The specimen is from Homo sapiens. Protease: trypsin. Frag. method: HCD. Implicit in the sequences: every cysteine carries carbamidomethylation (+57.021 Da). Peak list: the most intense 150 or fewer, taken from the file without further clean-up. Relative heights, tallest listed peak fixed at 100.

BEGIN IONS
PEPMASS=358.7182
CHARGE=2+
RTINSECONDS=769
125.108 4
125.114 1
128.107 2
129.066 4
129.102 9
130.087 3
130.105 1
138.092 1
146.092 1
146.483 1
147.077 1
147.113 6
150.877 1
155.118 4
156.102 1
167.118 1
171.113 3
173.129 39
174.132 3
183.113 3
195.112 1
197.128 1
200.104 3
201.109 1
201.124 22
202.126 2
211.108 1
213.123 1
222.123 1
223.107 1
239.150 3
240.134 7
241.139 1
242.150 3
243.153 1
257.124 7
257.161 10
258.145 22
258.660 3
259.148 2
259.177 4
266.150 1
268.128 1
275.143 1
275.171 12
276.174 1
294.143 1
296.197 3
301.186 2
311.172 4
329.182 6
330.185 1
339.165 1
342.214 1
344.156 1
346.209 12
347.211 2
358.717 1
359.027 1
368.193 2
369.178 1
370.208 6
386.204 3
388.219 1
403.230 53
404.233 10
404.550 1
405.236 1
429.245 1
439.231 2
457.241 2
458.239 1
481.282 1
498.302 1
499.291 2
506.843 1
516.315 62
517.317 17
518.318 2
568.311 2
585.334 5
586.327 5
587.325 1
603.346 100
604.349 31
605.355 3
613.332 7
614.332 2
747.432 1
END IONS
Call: LSLGAQK (99%)
Mods: none; Calculated mass: 715.4228 Da; Intensity explained: 87%; Cleavages seen: 6 of 6; Protein: SH2 domain-containing protein 4A (SH2D4A, Q9H788); Organism: Homo sapiens; Residues the ladder does not order: none
Ions assigned: 147.113 y1 +K, 275.171 y2 +Q, 346.209 y3 +A, 403.230 y4 +G, 516.315 y5 +L, 258.660 y5++, 603.346 y6 +S, 201.124 b2 +LS, 129.102 y1-H2O, 130.087 y1-NH3, 257.161 y2-H2O, 258.145 y2-NH3, 329.182 y3-NH3, 386.204 y4-NH3, 499.291 y5-NH3, 585.334 y6-H2O, 183.113 b2-H2O, 296.197 b3-H2O, 173.129 a2, 358.717 prec++, 129.066 int(GA), 171.113 int(LG), 200.104 int(AQ), 242.150 int(LGA), 257.124 int(GAQ), 370.208 int(LGAQ), 130.105 y1-H2O 13C, 174.132 a2 13C, 201.109 int(AQ) 13C, 202.126 b2 13C, 243.153 int(LGA) 13C, 259.148 y2-NH3 13C, 276.174 y2 13C, 330.185 y3-NH3 13C, 347.211 y3 13C, 404.233 y4 13C, 405.236 y4 13C2, 517.317 y5 13C, 518.318 y5 13C2, 604.349 y6 13C, 605.355 y6 13C2